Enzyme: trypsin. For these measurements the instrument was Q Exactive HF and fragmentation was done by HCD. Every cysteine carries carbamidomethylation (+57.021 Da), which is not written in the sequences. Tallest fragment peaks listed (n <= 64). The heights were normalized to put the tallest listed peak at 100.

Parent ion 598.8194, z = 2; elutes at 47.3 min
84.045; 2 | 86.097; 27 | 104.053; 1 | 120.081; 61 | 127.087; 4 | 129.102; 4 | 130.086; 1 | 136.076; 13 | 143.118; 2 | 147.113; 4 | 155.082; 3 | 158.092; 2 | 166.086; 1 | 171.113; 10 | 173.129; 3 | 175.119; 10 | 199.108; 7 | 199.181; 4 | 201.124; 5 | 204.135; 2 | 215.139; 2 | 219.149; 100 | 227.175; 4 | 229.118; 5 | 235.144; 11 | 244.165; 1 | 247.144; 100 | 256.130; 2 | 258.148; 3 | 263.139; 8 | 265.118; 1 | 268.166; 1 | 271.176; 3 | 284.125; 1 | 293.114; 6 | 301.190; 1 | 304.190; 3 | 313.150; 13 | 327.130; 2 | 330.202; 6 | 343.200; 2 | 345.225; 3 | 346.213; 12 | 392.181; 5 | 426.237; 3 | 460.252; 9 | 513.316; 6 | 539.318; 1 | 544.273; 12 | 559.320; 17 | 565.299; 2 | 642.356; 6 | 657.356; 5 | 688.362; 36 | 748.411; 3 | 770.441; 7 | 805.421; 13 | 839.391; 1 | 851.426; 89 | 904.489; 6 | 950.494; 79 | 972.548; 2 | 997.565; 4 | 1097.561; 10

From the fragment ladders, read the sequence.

The 2+ precursor at m/z 598.8194 corresponds to a neutral mass of 1195.624 Da.

y series from the C-terminal end, starting value H2O + H+ (19.018):
y1 175.119: +156.101 = R
y3 345.225: +170.106 = possibly A + V, or G + L/I (order not shown)
y4 460.252: +115.027 = tentatively D
y5 559.320: +99.068 = V
y6 688.362: +129.042 = E
y7 851.426: +163.064 = Y
y8 950.494: +99.068 = V
y9 1097.561: +147.067 = F
Subtracting the last y ion from MH+: 99.07 = V

Start at 1.007 (a proton) and follow the b series from the N-terminus:
b2 247.144: +246.137 = possibly F + V (order not shown)
b3 346.213: +99.069 = V

The steps fix VFVYEV[gap 115.027][gap 170.106]R, where a mass stands for residues that they leave open.

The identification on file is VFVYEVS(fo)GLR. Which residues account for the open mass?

S(fo) accounts for the 115.027 gap (calc. 115.027).
GL accounts for the 170.106 gap (calc. 170.106).
Total: 1195.624 Da calculated, 1195.624 Da from the precursor.

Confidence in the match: 90%
Fragment annotation:
mz,ion
84.045,E-18 immonium
86.097,L/I immonium
120.081,F immonium
136.076,Y immonium
143.118,int. GL-28
158.092,y(1)-17
171.113,int. GL
175.119,y(1)
201.124,int. EV-28
219.149,a(2)
229.118,int. EV
235.144,int. VY-28
247.144,b(2)
263.139,int. VY
265.118,int. YE-28
271.176,y(2)-17
293.114,int. YE
345.225,y(3)
346.213,b(3)
392.181,int. VYE
460.252,y(4)
559.320,y(5)
688.362,y(6)
851.426,y(7)
950.494,y(8)
1097.561,y(9)